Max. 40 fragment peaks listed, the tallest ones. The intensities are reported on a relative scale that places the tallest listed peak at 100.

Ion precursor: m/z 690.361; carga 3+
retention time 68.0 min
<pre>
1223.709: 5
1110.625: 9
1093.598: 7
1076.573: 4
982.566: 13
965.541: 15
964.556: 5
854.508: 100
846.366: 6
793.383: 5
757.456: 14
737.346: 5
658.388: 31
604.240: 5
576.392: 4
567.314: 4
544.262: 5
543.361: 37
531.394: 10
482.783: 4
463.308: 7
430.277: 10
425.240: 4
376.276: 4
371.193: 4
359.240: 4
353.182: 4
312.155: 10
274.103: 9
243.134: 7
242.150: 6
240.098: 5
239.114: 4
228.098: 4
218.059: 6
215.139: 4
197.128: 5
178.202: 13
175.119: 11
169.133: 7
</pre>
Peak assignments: {"854.51": "y_8+", "543.36": "y_5+", "658.39": "y_6+", "965.54": "y_9-NH3+", "757.46": "y_7+", "982.57": "y_9+", "175.12": "y_1+", "430.28": "y_4+", "312.16": "int(PVD)", "1110.63": "y_10+", "274.10": "int(TGD)", "243.13": "int(LE)", "169.13": "int(PV-CO)", "1093.60": "y_10-NH3+", "242.15": "int(IQ)", "218.06": "b_2+", "846.37": "b_8+", "197.13": "int(PV)", "964.56": "y_9-H2O+", "1223.71": "y_11+", "604.24": "b_6+", "215.14": "int(LE-CO)", "359.24": "y_3+", "482.78": "y_9-H2O++", "371.19": "int(EIQ)", "567.31": "int(PVDLAA)", "425.24": "int(PVDL)", "353.18": "int(EIQ-H2O)"}
First choice: GC[Carbamidomethyl]TGDLLEIQQPVDLAALR (prob. 99%)
PTMs: carbamidomethylation on C2
Calculated monoisotopic mass: 2068.0623 Da
Share of listed intensity explained: 83%
Backbone bonds with an ion: 12 of 18
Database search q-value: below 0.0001
Species: Mus musculus
Precursor neutral mass: 2068.061 Da

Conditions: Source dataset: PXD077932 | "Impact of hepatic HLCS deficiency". Species of origin: Mus musculus. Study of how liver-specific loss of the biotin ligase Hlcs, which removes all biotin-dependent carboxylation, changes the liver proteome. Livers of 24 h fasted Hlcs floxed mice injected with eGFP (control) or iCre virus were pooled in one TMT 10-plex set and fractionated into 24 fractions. Recorded for this sample: run type: fraction series; material: liver; genotype: Hlcs floxed; time: 24 h fasted; tmt mix: eGFP-injected control and iCre-injected Hlcs liver knockout; fraction: 20. Digestion: trypsin. MS instrument: Orbitrap Fusion Lumos | fragmentation: HCD.